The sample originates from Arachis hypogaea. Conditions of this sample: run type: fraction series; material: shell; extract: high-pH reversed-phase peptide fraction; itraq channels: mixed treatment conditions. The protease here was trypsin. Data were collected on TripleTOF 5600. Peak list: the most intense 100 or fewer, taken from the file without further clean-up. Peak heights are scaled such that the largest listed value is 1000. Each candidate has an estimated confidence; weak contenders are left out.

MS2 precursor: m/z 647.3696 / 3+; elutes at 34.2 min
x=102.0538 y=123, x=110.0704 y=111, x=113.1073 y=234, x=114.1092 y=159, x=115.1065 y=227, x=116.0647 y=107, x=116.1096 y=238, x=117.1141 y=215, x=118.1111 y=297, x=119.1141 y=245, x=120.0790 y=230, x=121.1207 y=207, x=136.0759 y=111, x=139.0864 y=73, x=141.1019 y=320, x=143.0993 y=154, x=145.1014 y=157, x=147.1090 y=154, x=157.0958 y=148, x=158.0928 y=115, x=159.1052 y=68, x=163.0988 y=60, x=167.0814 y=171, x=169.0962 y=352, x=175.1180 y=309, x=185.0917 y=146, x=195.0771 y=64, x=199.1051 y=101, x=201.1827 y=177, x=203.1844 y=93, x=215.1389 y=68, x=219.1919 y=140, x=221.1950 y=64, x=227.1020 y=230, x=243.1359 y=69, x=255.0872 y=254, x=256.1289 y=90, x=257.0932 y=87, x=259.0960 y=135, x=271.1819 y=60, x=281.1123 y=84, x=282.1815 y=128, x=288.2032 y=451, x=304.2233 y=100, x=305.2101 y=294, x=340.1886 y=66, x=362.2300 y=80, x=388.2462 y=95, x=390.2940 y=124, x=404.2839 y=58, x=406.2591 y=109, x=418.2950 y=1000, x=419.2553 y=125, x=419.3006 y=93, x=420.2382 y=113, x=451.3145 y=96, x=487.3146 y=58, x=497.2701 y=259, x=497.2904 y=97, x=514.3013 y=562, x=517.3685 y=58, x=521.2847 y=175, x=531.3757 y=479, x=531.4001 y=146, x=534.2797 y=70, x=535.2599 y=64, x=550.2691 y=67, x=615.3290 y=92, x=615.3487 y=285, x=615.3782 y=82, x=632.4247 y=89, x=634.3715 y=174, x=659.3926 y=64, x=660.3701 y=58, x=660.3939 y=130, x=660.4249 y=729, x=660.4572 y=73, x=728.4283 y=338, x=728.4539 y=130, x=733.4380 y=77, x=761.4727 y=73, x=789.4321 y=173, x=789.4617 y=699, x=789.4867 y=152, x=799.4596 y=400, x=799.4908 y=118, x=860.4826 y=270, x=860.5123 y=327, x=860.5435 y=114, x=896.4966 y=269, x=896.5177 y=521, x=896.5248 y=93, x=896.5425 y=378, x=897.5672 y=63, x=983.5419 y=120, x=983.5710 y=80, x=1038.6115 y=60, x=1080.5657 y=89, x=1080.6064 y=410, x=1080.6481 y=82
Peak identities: 102.0538 (imm. E); 113.1073 (reporter ion); 114.1092 (reporter ion); 115.1065 (reporter ion); 116.1096 (reporter ion); 117.1141 (reporter ion); 118.1111 (reporter ion); 119.1141 (reporter ion); 121.1207 (reporter ion); 141.1019 (AP-CO internal); 157.0958 (PS-CO internal); 158.0928 (y1-NH3); 167.0814 (PS-H2O internal); 169.0962 (AP internal); 175.1180 (y1); 185.0917 (PS internal); 199.1051 (TP internal); 215.1389 (LT internal); 227.1020 (PE internal); 256.1289 (APS internal); 271.1819 (y2-NH3); 282.1815 (PAL internal); 288.2032 (y2); 305.2101 (cleaved tag); 340.1886 (PEL internal); 390.2940 (a1); 418.2950 (b1); 419.3006 (b1 M+1); 497.2701 (y4-NH3); 514.3013 (y4); 531.3757 (b2); 615.3487 (y5); 632.4247 (a3); 660.4249 (b3); 728.4283 (y6); 761.4727 (a4); 789.4617 (b4); 799.4596 (y7); 860.5123 (b5); 896.5177 (y8); 983.5419 (y9); 1080.6064 (y10)
Putative peptide: (+304.21)-LLEEAPSPALTPELR (99%)
PTMs: an iTRAQ 8-plex tag on the N-terminus
Formula: C80[13C]7H146N21[15N]O27
Monoisotopic mass: 1939.0933 Da
Intensity explained: 63%
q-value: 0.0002
Order not shown by the fragments: P12-E13